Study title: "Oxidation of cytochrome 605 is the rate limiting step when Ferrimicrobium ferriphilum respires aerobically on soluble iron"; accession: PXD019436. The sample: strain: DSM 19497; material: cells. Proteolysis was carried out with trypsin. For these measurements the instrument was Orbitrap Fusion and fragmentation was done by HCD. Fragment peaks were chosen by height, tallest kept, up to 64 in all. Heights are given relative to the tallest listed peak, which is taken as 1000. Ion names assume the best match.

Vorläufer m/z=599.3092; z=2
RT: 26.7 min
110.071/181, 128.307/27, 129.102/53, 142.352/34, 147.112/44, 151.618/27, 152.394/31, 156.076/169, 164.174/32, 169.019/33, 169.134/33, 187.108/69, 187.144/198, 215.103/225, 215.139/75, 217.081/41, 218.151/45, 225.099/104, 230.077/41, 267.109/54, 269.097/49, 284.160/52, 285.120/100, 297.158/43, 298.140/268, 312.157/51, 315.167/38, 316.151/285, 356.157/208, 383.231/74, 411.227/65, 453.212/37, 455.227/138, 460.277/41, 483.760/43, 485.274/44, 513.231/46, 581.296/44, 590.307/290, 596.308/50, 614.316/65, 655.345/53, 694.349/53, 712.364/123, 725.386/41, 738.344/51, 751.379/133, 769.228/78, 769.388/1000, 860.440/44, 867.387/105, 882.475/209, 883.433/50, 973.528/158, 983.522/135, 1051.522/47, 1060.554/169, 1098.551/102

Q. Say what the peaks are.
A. y1 (156.076), y2 (285.120), y3 (356.157), y4 (455.227), y6 (655.345), y7 (712.364), y8 (769.388), y9 (882.475), y10 (983.522), y11 (1098.551), b2 (215.103), b3 (316.151), y2-H2O (267.109), y7-H2O (694.349), y8-H2O (751.379), b3-H2O (298.140), b4-H2O (411.227), b8-H2O (725.386), a2 (187.108), parent-H2O^2 (590.307), TL-CO internal (187.144), TL internal (215.139), DT internal (217.081), GGTV internal (315.167), Imm-H (110.071)

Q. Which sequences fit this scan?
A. VDTLGGTVVAEH
P(correct): 0.99

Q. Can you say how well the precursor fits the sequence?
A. A theoretical m/z of 599.3091 puts the error at +0.1 ppm.

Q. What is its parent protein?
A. Baseplate J-like protein (FEAC_09190, A0A0D8FY67), residues 283 to 294.

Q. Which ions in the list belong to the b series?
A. b2 and b3.

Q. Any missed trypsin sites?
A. The peptide contains none.